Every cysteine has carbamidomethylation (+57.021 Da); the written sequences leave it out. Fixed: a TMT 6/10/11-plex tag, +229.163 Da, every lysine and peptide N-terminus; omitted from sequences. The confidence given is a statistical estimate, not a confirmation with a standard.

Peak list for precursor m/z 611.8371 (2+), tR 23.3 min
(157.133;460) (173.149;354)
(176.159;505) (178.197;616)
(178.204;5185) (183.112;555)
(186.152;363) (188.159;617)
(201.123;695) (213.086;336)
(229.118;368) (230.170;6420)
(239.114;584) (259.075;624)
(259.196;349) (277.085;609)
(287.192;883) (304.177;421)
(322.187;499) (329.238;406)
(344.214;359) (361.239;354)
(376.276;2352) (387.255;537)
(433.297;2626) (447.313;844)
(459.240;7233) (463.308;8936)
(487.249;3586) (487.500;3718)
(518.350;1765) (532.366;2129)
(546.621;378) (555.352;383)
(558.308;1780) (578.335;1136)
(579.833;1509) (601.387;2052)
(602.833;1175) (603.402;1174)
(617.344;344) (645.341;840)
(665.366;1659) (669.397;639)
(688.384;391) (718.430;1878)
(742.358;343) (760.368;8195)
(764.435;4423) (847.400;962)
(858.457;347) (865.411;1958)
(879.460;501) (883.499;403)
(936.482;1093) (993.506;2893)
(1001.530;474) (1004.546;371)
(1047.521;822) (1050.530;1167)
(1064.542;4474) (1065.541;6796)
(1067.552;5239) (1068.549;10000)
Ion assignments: whole tag (230.170), a(1) (259.196), b(1) (287.192), b(2) (344.214), y(1) (376.276), b(3) (459.240), y(2) (463.308), b(4) (558.308), y(3) (578.335), p-H2O++ (602.833), a(5) (617.344), b(5) (645.341), y(4) (665.366), b(6)-H2O (742.358), b(6) (760.368), y(5) (764.435), b(7) (847.400), y(6) (879.460), y(7) (936.482)
Top candidate: GGDVSDSK 99%
Molecular formula: C45[13C]8H89N11[15N]2O19
Calculated monoisotopic mass: 1221.6607 Da
Explained intensity: 40%
Bonds covered: 7 of 7
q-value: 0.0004
Protein: Nuclear factor NF-kappa-B p100 subunit (Nfkb2, Q9WTK5)
Species: Mus musculus
Neutral mass: 1221.660 Da

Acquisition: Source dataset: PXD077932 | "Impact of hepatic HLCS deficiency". Derived from Mus musculus. Recorded for this sample: run type: fraction series; material: liver; genotype: Hlcs floxed; time: 24 h fasted; tmt mix: eGFP-injected control and iCre-injected Hlcs liver knockout; fraction: 21. The sample was digested using trypsin. Run on Orbitrap Fusion Lumos, fragmented with HCD.